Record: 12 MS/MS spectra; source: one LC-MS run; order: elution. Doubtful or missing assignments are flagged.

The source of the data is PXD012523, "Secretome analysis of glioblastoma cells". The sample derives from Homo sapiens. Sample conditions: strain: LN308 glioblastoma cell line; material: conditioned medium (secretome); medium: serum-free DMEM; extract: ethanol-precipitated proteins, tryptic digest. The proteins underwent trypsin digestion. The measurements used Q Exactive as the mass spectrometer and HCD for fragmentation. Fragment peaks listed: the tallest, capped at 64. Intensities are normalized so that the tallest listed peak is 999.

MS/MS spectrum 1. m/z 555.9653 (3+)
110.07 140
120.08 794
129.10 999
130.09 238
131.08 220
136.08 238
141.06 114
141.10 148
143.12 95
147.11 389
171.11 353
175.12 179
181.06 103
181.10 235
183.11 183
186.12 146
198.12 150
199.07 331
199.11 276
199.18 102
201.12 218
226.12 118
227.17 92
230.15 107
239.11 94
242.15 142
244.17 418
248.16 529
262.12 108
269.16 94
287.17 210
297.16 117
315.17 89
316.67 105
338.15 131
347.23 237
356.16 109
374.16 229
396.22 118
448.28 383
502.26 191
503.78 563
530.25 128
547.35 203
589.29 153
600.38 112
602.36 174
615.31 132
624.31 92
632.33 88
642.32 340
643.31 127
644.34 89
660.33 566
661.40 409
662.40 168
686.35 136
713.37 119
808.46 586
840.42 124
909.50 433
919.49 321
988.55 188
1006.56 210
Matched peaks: 147.11 y1 +K, 248.16 y2 +T, 347.23 y3 +V, 448.28 y4 +T, 547.35 y5 +V, 808.46 y7 +FN, 909.50 y8 +T, 1006.56 y9 +P, 503.78 y9^2+, 287.17 b2 +(cam)-TK, 589.29 b6, 660.33 b7 +A, 129.10 y1-H2O, 130.09 y1-NH3, 230.15 y2-H2O, 988.55 y9-H2O, 269.16 b2-H2O, 642.32 b7-H2O, 840.42 b9-H2O, 131.08 a1, 171.11 PT-CO internal, 181.10 PT-H2O internal, 183.11 VT-H2O internal, 199.11 PT internal, 201.12 VT internal, 226.12 GAP internal, 262.12 FN internal, 297.16 NVT-H2O internal, 315.17 NVT internal, 120.08 imm. F
First choice: (cam)-TKSTGGAPTFNVTVTK - 55% or TK(cam)STGGAPTFNVTVTK - 15%

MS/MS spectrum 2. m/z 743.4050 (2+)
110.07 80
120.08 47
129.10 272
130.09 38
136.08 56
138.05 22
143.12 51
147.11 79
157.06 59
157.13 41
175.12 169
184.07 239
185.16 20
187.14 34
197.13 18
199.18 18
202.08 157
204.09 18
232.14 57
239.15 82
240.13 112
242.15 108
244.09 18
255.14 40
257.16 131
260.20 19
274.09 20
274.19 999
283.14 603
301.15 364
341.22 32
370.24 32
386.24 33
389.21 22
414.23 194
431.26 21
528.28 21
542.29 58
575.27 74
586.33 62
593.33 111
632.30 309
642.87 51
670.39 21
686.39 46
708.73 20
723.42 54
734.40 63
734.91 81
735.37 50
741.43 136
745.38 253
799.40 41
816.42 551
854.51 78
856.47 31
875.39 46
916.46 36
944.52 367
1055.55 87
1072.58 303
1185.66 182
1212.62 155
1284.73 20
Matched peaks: 175.12 y1 +R, 274.19 y2 +V, 389.21 y3 +D, 575.27 y5 +GE, 632.30 y6 +G, 745.38 y7 +L, 816.42 y8 +A, 944.52 y9 +K, 1072.58 y10 +Q, 1185.66 y11 +I, 593.33 y11^2+, 1284.73 y12 +V, 642.87 y12^2+, 686.39 y13^2+ +S, 202.08 b2 +(cam)-GS, 301.15 b3 +V, 414.23 b4 +I, 542.29 b5 +Q, 670.39 b6 +K, 741.43 b7 +A, 854.51 b8 +L, 1212.62 b12, 257.16 y2-NH3, 799.40 y8-NH3, 1055.55 y10-NH3, 528.28 y10-NH3^2+, 184.07 b2-H2O, 283.14 b3-H2O, 723.42 b7-H2O, 386.24 a4, 734.40 prec-H2O^2+, 242.15 IQ internal, 244.09 GGE internal, 341.22 VIQ internal, 370.24 IQK internal
First choice: (cam)-GSVIQKALGGEDVR - 90%
Monoisotopic mass: 1484.7947 Da
Explained intensity: 80%
Cleavages seen: 12 of 13
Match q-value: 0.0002
Protein's organism: Bos taurus

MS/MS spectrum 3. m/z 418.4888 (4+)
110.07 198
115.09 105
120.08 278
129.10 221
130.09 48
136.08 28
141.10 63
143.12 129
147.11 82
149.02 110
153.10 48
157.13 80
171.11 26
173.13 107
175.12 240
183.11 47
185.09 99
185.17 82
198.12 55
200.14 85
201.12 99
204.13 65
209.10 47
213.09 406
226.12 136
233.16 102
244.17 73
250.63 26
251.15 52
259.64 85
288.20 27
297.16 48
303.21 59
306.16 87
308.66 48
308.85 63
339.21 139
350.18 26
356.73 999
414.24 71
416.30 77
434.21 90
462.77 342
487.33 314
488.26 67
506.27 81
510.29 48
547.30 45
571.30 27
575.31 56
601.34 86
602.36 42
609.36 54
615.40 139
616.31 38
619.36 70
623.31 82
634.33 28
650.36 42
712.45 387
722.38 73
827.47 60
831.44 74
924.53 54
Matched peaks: 175.12 y1 +R, 303.21 y2 +K, 416.30 y3 +L, 487.33 y4 +A, 615.40 y5 +Q, 712.45 y6 +P, 356.73 y6^2+, 827.47 y7 +D, 414.24 y7^2+, 924.53 y8 +P, 462.77 y8^2+, 308.85 y8^3+, 619.36 y11^2+ +LSL, 226.12 b2 +(cam)-AP, 297.16 b3 +A, 434.21 b4 +H, 547.30 b5 +L, 634.33 b6 +S, 200.14 y3-NH3^2+, 616.31 b6-H2O, 308.66 b6-H2O^2+, 198.12 a2, 173.13 LS-CO internal, 183.11 LS-H2O internal, 185.09 PD-CO internal, 201.12 LS internal, 209.10 AH internal, 213.09 PD internal, 251.15 HL internal, 306.16 PAH internal, 506.27 PAHLS internal, 110.07 imm. H
First choice: (cam)-APAHLSLPDPQALKR - 70%

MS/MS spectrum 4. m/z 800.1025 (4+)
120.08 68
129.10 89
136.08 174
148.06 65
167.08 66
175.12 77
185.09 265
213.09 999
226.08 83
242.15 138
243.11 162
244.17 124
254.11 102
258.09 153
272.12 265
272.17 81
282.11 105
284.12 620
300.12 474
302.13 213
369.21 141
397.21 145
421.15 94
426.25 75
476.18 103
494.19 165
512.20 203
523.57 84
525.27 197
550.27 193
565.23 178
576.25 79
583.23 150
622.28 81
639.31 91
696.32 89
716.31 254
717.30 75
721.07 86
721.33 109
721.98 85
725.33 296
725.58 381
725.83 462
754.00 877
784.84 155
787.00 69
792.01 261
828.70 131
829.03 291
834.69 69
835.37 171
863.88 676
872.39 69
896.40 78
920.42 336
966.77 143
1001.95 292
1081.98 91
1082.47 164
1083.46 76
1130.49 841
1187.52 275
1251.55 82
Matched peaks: 175.12 y1 +R, 272.17 y2 +P, 426.25 y4 +PG, 550.27 y10^2+, 716.31 y13^2+ +GC(cam)D, 784.84 y14^2+ +H, 523.57 y14^3+, 835.37 y15^2+ +T, 863.88 y16^2+ +G, 576.25 y16^3+, 920.42 y17^2+ +I, 1001.95 y18^2+ +Y, 1130.49 y20^2+ +PC(cam), 754.00 y20^3+, 1187.52 y21^2+ +N, 792.01 y21^3+, 1251.55 y22^2+ +Q, 834.69 y22^3+, 872.39 y23^3+ +L, 966.77 y26^3+ +PDA, 725.33 y26^4+, 213.09 b2 +(+26)-EG, 300.12 b3 +S, 512.20 b5 +PD, 583.23 b6 +A, 696.32 b7 +L, 282.11 b3-H2O, 494.19 b5-H2O, 565.23 b6-H2O, 185.09 a2, 272.12 a3, 242.15 LQ internal, 243.11 QN internal, 258.09 PC(cam) internal, 284.12 PDA internal, 397.21 PDAL internal, 421.15 PC(cam)Y internal, 525.27 PDALQ internal, 639.31 PDALQN internal, 136.08 imm. Y, 725.58 y26^4+ 13C, 725.83 y26^4+ 13C2
First choice: (+26)-EGSPDALQNPC(cam)YIGTHGC(cam)DTNAAC(cam)RPGPR - 90%
Monoisotopic mass: 3196.3873 Da
Explained intensity: 82%
Cleavages seen: 17 of 28
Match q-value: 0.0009
Protein's organism: Homo sapiens

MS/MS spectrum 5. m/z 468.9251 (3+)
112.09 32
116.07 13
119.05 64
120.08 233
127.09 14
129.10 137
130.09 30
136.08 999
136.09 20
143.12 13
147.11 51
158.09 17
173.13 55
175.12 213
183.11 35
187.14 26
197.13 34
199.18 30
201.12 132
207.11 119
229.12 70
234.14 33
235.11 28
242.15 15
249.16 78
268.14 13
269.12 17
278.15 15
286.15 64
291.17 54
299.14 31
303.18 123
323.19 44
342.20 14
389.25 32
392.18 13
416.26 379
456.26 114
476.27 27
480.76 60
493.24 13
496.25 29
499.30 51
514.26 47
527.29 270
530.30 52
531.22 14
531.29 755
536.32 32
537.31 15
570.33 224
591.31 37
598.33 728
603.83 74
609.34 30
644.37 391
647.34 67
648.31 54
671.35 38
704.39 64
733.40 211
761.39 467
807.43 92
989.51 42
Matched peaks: 175.12 y1 +R, 303.18 y2 +Q, 416.26 y3 +L, 531.29 y4 +D, 644.37 y5 +L, 807.43 y6 +Y, 456.26 b3 +(cam)-RLE, 527.29 b4 +A, 598.33 b5 +A, 761.39 b6 +Y, 989.51 b8 +LD, 158.09 y1-NH3, 286.15 y2-NH3, 514.26 y4-NH3, 499.30 a4, 570.33 a5, 733.40 a6, 201.12 LD-CO internal, 207.11 AY-CO internal, 229.12 LD internal, 235.11 AY internal, 242.15 LQ internal, 342.20 LDL internal, 392.18 YLD internal, 112.09 imm. R-NH3, 136.08 imm. Y
First choice: (cam)-RLEAAYLDLQR - 50% or RLE(cam)AAYLDLQR - 10%

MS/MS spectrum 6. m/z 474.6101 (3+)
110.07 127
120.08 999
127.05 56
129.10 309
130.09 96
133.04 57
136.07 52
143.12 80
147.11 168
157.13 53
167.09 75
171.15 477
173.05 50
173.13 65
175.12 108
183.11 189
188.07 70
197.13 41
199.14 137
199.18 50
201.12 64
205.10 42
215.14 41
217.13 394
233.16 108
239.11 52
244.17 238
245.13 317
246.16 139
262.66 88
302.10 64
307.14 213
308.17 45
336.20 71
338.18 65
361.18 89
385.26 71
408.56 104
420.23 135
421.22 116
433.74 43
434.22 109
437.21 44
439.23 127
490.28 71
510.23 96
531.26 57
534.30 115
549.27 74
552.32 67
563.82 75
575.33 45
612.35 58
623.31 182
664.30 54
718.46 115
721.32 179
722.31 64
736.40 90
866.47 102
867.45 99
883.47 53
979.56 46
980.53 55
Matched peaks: 147.11 y1 +K, 244.17 y2 +P, 866.47 y7, 433.74 y7^2+, 979.56 y8 +I, 490.28 y8^2+, 563.82 y9^2+ +F, 612.35 y10^2+ +P, 408.56 y10^3+, 199.14 b2 +VV, 129.10 y1-H2O, 130.09 y1-NH3, 534.30 y4-NH3, 171.15 a2, 437.21 EH(cam)I internal, 510.23 SVEH(cam) internal, 110.07 imm. H, 120.08 imm. F
First choice: VVPFISVEH(cam)IPK - 70%

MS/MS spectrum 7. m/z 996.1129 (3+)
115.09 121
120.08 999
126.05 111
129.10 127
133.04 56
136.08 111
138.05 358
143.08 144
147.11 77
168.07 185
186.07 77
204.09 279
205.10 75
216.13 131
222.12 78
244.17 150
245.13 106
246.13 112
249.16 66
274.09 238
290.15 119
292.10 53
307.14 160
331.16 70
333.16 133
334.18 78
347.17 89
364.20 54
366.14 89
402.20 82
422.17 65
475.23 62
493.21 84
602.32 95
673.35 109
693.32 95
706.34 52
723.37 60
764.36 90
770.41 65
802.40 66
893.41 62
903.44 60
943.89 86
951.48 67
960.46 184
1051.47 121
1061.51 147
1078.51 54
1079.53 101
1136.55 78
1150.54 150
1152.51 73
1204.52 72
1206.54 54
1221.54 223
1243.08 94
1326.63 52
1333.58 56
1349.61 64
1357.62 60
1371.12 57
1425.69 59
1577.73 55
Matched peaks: nothing assigned
First choice: no reliable match

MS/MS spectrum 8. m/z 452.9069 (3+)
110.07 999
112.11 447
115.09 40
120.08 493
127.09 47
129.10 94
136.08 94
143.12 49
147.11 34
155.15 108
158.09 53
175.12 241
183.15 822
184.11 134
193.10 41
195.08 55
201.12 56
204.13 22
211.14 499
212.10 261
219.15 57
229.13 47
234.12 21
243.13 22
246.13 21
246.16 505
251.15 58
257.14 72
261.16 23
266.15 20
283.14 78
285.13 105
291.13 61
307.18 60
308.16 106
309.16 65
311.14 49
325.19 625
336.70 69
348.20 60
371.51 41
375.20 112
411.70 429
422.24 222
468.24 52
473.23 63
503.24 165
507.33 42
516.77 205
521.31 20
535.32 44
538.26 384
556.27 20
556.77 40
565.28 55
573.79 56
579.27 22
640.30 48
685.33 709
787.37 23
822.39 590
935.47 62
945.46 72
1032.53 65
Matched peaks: 175.12 y1 +R, 246.16 y2 +A, 375.20 y3 +E, 538.26 y4 +Y, 685.33 y5 +F, 822.39 y6 +H, 411.70 y6^2+, 935.47 y7 +L, 468.24 y7^2+, 1032.53 y8 +P, 516.77 y8^2+, 573.79 y9^2+ +N, 211.14 b2 +(+26)-LA, 325.19 b3 +N, 422.24 b4 +P, 535.32 b5 +L, 336.70 b6^2+ +H, 158.09 y1-NH3, 229.13 y2-NH3, 565.28 y9-NH3^2+, 307.18 b3-H2O, 308.16 b3-NH3, 112.11 a1, 183.15 a2, 507.33 a5, 184.11 NP-CO internal, 212.10 NP internal, 251.15 LH internal, 257.14 HF-CO internal, 283.14 ANP internal, 285.13 HF internal, 311.14 FY internal, 348.20 PLH internal, 787.37 PLHFYE internal, 110.07 imm. H, 120.08 imm. F, 136.08 imm. Y
First choice: (+26)-LANPLHFYEAR - 85%
Monoisotopic mass: 1355.6986 Da
Explained intensity: 87%
Cleavages seen: 9 of 10
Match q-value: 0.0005
Protein's organism: Homo sapiens

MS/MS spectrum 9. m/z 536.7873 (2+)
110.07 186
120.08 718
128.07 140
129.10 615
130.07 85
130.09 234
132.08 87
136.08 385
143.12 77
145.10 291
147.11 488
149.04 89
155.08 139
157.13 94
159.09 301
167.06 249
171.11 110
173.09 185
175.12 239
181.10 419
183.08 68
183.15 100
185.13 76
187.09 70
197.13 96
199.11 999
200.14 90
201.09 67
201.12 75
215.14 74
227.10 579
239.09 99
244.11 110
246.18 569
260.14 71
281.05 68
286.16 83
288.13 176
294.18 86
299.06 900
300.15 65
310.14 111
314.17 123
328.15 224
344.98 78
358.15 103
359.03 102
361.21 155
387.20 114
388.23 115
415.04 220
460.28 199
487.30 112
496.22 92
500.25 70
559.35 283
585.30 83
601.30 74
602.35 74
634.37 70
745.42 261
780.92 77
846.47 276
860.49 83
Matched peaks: 147.11 y1 +K, 246.18 y2 +V, 361.21 y3 +D, 460.28 y4 +V, 559.35 y5 +V, 745.42 y6 +W, 846.47 y7 +T, 227.10 b2 +(+26)-EA, 328.15 b3 +T, 129.10 y1-H2O, 130.09 y1-NH3, 310.14 b3-H2O, 496.22 b4-H2O, 128.07 a1, 199.11 a2, 300.15 a3, 314.17 VVD internal, 387.20 TWV internal, 500.25 WVVD internal, 159.09 imm. W
First choice: (+26)-EATWVVDVK - 85%
Monoisotopic mass: 1071.5601 Da
Explained intensity: 46%
Cleavages seen: 7 of 8
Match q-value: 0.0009
Protein's organism: Homo sapiens

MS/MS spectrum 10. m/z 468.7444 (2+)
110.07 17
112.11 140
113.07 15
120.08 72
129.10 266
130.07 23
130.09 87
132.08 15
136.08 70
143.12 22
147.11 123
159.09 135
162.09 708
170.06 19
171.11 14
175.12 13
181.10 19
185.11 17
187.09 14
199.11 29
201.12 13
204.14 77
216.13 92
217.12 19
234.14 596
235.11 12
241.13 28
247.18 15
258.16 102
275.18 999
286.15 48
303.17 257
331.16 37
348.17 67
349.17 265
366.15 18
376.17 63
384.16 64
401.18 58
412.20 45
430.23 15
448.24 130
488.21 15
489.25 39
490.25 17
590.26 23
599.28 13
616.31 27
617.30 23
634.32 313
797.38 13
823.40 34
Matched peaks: 147.11 y1 +K, 234.14 y2 +S, 349.17 y3 +D, 448.24 y4 +V, 634.32 y5 +W, 797.38 y6 +Y, 303.17 b2 +(+26)-LY, 489.25 b3 +W, 129.10 y1-H2O, 130.09 y1-NH3, 216.13 y2-H2O, 217.12 y2-NH3, 331.16 y3-H2O, 430.23 y4-H2O, 616.31 y5-H2O, 617.30 y5-NH3, 112.11 a1, 275.18 a2, 258.16 WV-CO internal, 286.15 WV internal, 401.18 WVD internal, 488.21 WVDS internal, 136.08 imm. Y, 159.09 imm. W
First choice: (+26)-LYWVDSK - 75%

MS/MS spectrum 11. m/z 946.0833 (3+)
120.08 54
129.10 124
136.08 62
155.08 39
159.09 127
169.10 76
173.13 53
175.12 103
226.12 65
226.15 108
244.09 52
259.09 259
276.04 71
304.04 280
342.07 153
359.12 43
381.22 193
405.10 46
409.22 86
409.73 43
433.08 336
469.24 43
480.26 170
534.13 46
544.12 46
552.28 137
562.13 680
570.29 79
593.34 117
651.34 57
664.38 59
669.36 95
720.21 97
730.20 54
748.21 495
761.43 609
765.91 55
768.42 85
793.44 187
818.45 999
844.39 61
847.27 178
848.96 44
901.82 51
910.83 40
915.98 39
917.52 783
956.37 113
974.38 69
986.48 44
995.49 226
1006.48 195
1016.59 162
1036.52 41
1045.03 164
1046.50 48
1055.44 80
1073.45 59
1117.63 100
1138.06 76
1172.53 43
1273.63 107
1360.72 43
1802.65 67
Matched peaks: 175.12 y1 +R, 409.22 y3 +AY, 480.26 y4 +A, 593.34 y5 +L, 664.38 y6 +A, 761.43 y7 +P, 381.22 y7^2+, 818.45 y8 +G, 409.73 y8^2+, 917.52 y9 +V, 1016.59 y10 +V, 1117.63 y11 +T, 1360.72 y13 +DQ, 793.44 y15^2+ +PK, 995.49 y18^2+ +C(cam)DE, 1045.03 y19^2+ +V, 1138.06 y20^2+ +W, 304.04 b2 +C(pyrocam)C(cam), 433.08 b3 +E, 562.13 b4 +E, 748.21 b5 +W, 847.27 b6 +V, 910.83 b14^2+, 848.96 y16-H2O^2+, 986.48 y18-H2O^2+, 544.12 b4-H2O, 1802.65 b14-H2O, 901.82 b14-H2O^2+, 276.04 a2, 534.13 a4, 720.21 a5, 155.08 GP internal, 169.10 PA internal, 226.12 GPA internal, 226.15 PK internal, 244.09 DQ internal, 259.09 EE internal, 469.24 PKDQ internal, 570.29 PKDQT internal, 669.36 PKDQTV internal, 136.08 imm. Y, 159.09 imm. W
First choice: C(pyrocam)C(cam)EEWVC(cam)DEPKDQTVVGPALAAYR - 90%
Monoisotopic mass: 2835.2302 Da
Explained intensity: 82%
Cleavages seen: 17 of 23
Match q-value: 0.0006
Protein's organism: Homo sapiens

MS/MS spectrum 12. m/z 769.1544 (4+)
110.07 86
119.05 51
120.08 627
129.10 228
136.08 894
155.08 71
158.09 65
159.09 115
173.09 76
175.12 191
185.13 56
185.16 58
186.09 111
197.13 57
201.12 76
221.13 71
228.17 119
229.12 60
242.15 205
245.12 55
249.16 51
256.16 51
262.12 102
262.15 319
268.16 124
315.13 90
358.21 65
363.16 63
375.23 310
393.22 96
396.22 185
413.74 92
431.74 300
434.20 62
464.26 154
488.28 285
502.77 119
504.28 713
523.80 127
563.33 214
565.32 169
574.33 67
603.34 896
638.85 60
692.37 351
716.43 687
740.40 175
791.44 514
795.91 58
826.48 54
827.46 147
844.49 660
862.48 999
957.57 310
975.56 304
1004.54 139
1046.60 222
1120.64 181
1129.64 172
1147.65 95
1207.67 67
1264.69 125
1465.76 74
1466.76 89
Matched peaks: 175.12 y1 +R, 262.15 y2 +S, 375.23 y3 +I, 504.28 y4 +E, 603.34 y5 +V, 716.43 y6 +L, 844.49 y7 +Q, 957.57 y8 +L, 1120.64 y9 +Y, 1207.67 y10 +S, 1264.69 y11 +G, 1465.76 y13 +SN, 256.16 b2 +(cam)-VV, 393.22 b3 +H, 464.26 b4 +A, 563.33 b5 +V, 692.37 b6 +E, 791.44 b7 +V, 396.22 b7^2+, 862.48 b8 +A, 431.74 b8^2+, 975.56 b9 +L, 488.28 b9^2+, 1046.60 b10 +A, 523.80 b10^2+, 1147.65 b11 +T, 574.33 b11^2+, 740.40 b14^2+ +FNA, 158.09 y1-NH3, 245.12 y2-NH3, 358.21 y3-NH3, 826.48 y7-H2O, 827.46 y7-NH3, 413.74 y7-H2O^2+, 1129.64 b11-H2O, 565.32 b11-H2O^2+, 638.85 b12-H2O^2+, 795.91 b15-H2O^2+, 129.10 a1, 228.17 a2, 155.08 AT-H2O internal, 173.09 AT internal, 185.13 AL internal, 186.09 NA internal, 201.12 IS internal, 229.12 VE internal, 242.15 LQ internal, 262.12 FN internal, 315.13 NAE internal, 363.16 TFN internal, 434.20 ATFN internal, 110.07 imm. H, 120.08 imm. F, 136.08 imm. Y, 1466.76 y13 13C
First choice: (cam)-VVHAVEVALATFNAESNGSYLQLVEISR - 60% or VVH(cam)AVEVALATFNAESNGSYLQLVEISR - 10%